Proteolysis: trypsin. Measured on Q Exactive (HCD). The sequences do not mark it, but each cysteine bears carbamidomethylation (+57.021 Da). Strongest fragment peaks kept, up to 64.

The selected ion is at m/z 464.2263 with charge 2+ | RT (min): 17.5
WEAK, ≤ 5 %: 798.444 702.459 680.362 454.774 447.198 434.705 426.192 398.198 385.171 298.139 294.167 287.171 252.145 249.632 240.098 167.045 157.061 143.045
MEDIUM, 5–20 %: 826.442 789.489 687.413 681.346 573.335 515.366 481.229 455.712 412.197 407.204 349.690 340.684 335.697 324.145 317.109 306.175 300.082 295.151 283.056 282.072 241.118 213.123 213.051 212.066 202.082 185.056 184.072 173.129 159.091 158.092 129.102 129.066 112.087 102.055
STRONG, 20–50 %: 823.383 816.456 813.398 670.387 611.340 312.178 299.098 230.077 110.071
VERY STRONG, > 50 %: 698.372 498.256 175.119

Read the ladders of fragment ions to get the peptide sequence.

The precursor is at m/z 464.2263, its charge is 2+, and its neutral mass is 926.438 Da.

y ladder, starting at 19.018 for water plus a proton, read from the C-terminus:
y1 175.119: +156.101 = R
y2 312.178: +137.059 = H
y3 498.256: +186.078 = W
y4 611.340: +113.084 = L/I
y5 698.372: +87.032 = S
y6 813.398: +115.026 = D
From the last y ion to the intact peptide (MH+): 114.05 = N

For the b series, read from the N-terminus and start from a proton (1.007):
b2 230.077: +229.070 = possibly D + N
b3 317.109: +87.032 = S

With a calculated mass of 926.436 Da, NDSLWHR is the matched peptide. Telling L from I takes more than these masses.

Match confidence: almost certain, 99%
Fragment matches:
y1: 175.119
y2: 312.178
y3: 498.256
y4: 611.340
y4^2+: 306.175
y5: 698.372
y5^2+: 349.690
y6: 813.398
y6^2+: 407.204
b2: 230.077
b3: 317.109
y1-17: 158.092
y2-18: 294.167
y2-17: 295.151
y3-17: 481.229
y5-18: 680.362
y5-17: 681.346
y5-18^2+: 340.684
y6-18^2+: 398.198
b2-18: 212.066
b2-17: 213.051
b3-18: 299.098
b3-17: 300.082
a2: 202.082
precursor-17^2+: 455.712
WH internal: 324.145
imm(H): 110.071
imm(R-17): 112.087
imm(W): 159.091